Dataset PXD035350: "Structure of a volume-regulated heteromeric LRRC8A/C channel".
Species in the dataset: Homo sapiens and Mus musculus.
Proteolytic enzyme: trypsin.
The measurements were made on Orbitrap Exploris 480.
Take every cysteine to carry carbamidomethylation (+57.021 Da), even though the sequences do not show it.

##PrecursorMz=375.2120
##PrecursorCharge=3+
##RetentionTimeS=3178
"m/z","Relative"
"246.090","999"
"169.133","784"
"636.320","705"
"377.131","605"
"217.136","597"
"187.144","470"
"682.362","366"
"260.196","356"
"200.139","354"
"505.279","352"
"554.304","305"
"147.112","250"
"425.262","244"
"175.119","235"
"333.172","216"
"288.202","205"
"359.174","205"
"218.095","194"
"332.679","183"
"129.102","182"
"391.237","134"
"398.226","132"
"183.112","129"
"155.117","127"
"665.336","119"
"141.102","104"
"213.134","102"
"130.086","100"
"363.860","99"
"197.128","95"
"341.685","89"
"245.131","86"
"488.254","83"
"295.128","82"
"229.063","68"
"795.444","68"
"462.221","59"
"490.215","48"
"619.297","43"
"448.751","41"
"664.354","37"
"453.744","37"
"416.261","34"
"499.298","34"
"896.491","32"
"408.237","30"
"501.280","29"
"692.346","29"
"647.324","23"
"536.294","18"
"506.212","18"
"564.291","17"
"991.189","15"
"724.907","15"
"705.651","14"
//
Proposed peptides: {"NLTLQEHLR": "99%"}
Calculated monoisotopic mass: 1122.6146 Da | Cleavages seen: 7 of 8 | Stretches of unproven order: N1-L2
Peak annotations:
m/z 175.119: y1
m/z 288.202: y2
m/z 425.262: y3
m/z 213.134: y3(2+)
m/z 554.304: y4
m/z 682.362: y5
m/z 341.685: y5(2+)
m/z 795.444: y6
m/z 398.226: y6(2+)
m/z 896.491: y7
m/z 448.751: y7(2+)
m/z 408.237: y3-17
m/z 536.294: y4-18
m/z 664.354: y5-18
m/z 665.336: y5-17
m/z 332.679: y5-18(2+)
m/z 333.172: y5-17(2+)
m/z 200.139: a2